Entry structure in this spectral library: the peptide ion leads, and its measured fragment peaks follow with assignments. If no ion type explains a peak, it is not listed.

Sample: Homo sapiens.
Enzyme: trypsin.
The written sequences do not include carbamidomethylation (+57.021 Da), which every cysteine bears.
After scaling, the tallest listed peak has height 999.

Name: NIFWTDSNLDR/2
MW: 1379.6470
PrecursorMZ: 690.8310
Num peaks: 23
159.092 170 W immonium
175.119 214 y1
200.139 999 a2
228.134 366 b2
306.160 93 int. FW-CO
334.154 56 int. FW
357.191 18 b3-H2O
358.175 25 b3-NH3
375.202 157 b3
503.731 16 y8++
517.278 25 y4
548.287 15 int. IFWT
561.278 18 b4
604.305 410 y5
701.323 16 y6-H2O
702.308 18 y6-NH3
719.331 304 y6
820.379 692 y7
988.441 23 y8-H2O
989.439 50 y8-NH3
1006.457 740 y8
1135.519 53 y9-H2O
1153.525 993 y9
Certainty: 99%

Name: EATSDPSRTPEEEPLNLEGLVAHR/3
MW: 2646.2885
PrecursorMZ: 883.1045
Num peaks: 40
143.118 156 int. GL-CO
171.112 47 int. GL
173.092 204 a2
175.119 343 y1
183.077 77 b2-H2O
183.148 108 int. PL-CO
200.138 113 int. LN-CO
201.087 205 b2
211.144 84 int. PL
215.139 58 int. LE-CO
228.134 100 int. LN
243.133 57 int. LE
284.125 130 b3-H2O
304.116 43 int. TSD
325.188 202 int. PLN
356.144 99 int. PEE
383.215 247 y3
438.270 42 int. PLNL
482.283 156 y4
486.181 45 b5-H2O
595.367 46 y5
601.336 82 y11-NH3++
609.854 335 y11++
652.388 859 y6
715.307 101 b13++
781.428 630 y7
877.425 196 precursor-NH3+++
894.520 540 y8
945.430 139 b9
1008.562 884 y9
1064.058 78 y19-NH3++
1072.567 446 y19++
1121.639 132 y10
1171.530 105 b11
1173.577 194 y21++
1218.701 580 y11
1282.557 109 b12-H2O
1300.583 197 b12
1412.605 167 b13-NH3
1429.607 999 b13
Certainty: 99%

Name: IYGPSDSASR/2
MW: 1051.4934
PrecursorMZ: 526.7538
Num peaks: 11
158.093 44 y1-NH3
175.119 366 y1
249.160 303 a2
277.156 74 b2
420.221 125 y4
517.232 38 y5-H2O
535.249 47 y5
622.280 137 y6
719.332 358 y7
776.354 999 y8
939.417 348 y9
Certainty: 99%